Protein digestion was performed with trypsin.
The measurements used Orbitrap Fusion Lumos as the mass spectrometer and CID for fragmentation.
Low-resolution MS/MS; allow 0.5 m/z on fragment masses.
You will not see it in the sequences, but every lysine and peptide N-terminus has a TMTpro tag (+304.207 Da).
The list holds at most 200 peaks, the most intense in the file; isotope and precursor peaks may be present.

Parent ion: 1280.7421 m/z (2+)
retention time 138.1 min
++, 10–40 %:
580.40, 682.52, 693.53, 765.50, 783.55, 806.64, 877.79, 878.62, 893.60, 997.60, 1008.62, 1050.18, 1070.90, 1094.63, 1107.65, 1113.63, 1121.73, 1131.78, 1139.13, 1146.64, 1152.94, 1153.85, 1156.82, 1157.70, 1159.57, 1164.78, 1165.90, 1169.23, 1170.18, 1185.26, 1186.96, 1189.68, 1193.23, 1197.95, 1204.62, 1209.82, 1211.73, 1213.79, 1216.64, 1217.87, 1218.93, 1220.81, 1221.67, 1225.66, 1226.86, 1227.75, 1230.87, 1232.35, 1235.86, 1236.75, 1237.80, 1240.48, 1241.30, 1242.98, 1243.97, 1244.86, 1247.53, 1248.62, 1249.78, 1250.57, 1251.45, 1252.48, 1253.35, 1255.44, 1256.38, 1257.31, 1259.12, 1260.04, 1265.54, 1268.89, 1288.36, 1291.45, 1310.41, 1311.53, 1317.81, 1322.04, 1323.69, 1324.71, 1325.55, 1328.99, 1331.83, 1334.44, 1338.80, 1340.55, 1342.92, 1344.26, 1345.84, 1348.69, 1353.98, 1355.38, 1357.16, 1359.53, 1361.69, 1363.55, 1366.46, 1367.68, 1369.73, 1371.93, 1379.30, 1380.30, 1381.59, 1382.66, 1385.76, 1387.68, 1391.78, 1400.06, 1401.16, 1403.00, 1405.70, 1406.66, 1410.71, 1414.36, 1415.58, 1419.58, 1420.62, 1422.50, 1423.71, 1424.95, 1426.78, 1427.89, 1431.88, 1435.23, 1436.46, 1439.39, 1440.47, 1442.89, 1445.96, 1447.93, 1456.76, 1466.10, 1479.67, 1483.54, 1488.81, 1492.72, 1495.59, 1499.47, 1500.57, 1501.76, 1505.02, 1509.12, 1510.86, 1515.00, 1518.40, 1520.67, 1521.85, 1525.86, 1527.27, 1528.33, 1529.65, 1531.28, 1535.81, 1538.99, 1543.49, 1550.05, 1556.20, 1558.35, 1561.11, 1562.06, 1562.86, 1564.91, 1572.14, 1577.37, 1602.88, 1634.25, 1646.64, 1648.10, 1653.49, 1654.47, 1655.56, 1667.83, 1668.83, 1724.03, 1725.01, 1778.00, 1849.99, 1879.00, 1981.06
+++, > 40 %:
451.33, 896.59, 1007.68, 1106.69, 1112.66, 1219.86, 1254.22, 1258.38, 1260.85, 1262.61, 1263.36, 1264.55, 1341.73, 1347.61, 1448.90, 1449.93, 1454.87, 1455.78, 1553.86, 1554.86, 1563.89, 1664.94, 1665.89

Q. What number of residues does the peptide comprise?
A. It contains 17 residues.

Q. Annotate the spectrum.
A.
y1: 451.33
y2: 580.40
b3: 682.52
y3: 693.53
b4-H2O: 765.50
b4: 783.55
y4: 806.64
b5-H2O: 878.62
y5: 893.60
b5: 896.59
b6: 997.60
y6: 1007.68
y6 13C: 1008.62
b7-H2O: 1094.63
y7: 1106.69
y7 13C: 1107.65
b7: 1112.66
b7 13C: 1113.63
b8: 1213.79
y8: 1219.86
y8 13C: 1220.81
b9-H2O: 1323.69
b9: 1341.73
b9 13C: 1342.92
y10-NH3: 1431.88
y10: 1448.90
y10 13C: 1449.93
b10: 1454.87
b10 13C: 1455.78
b11: 1553.86
b11 13C: 1554.86
y11: 1563.89
y11 13C: 1564.91
y12: 1664.94
y12 13C: 1665.89
y13: 1778.00
y14: 1879.00
b15: 1981.06

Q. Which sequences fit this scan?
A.
1. TYLTITDTQLVNSLLEK | high, 99%

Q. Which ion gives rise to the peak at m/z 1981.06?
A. What appears at m/z 1981.06 is b15, namely the first 15 residues (TYLTITDTQLVNSLL), charge 1+.

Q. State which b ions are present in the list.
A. b3, b4, b5, b6, b7, b8, b9, b10, b11 and b15.